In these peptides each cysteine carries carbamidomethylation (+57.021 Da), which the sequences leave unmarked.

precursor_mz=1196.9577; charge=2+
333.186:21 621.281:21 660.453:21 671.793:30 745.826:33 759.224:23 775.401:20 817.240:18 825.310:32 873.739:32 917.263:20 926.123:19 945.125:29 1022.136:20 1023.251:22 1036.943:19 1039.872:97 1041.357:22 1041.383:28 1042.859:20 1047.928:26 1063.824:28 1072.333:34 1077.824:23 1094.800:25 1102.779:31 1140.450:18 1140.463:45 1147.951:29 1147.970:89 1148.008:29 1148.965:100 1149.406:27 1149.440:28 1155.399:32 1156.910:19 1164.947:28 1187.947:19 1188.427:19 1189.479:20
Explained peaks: 333.19 [y2]; 775.40 [y6]; 1147.97 [precursor-H3PO4++]; 1187.95 [precursor-H2O++]; 1188.43 [precursor-NH3++]
Peptide call: LM(+15.99)HNAS(+79.97)DS(+79.97)EVDQDDVVEWK [low]
Observed mass: 2391.901 Da

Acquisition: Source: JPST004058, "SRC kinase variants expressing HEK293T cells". The sample was obtained from Homo sapiens. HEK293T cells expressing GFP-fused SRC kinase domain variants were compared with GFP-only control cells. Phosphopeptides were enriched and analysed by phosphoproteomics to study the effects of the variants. Experimental condition: strain: HEK293T; material: cell lysate; extract: TiO2 phosphopeptide enrichment. Proteolysis: trypsin.